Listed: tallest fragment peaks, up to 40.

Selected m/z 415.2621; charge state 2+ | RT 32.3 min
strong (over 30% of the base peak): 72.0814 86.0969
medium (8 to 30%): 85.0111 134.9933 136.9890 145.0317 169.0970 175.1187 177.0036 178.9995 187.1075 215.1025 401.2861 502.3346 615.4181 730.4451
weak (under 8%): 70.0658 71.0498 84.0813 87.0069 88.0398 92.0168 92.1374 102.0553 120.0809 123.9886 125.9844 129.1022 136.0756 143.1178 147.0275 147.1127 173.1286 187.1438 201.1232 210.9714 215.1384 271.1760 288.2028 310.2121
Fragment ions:
| m/z | ion |
|---|---|
| 175.12 | y1 |
| 288.20 | y2 |
| 401.29 | y3 |
| 502.33 | y4 |
| 615.42 | y5 |
| 730.45 | y6 |
| 215.10 | b2 |
| 271.18 | y2-NH3 |
| 187.11 | a2 |
| 187.14 | internal-LT-CO |
| 215.14 | internal-LT |
| 72.08 | imm V |
| 86.10 | imm L/I |
| 88.04 | imm D |
Candidates, best first: {"VDLTLIR": 0.99}
Chemical formula: C37H68N10O11 | Share of listed intensity explained: 66% | Bond coverage: 6 of 6 | Source protein: Transcription antitermination protein NusB (nusB, C7GCC8) | Residues: 95-101 | Protein's organism: Roseburia intestinalis | Residues whose order the peaks leave open: none

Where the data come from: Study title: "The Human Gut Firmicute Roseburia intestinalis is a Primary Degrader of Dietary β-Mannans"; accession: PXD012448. In terms of species, the sample is from Roseburia intestinalis L1-82. Sample conditions: strain: L1-82; genome: PRJNA30005; medium: YCFA with 0.5% glucose; time: mid-exponential phase. Proteins were digested with trypsin. Fragmentation by HCD; spectra measured on Q Exactive.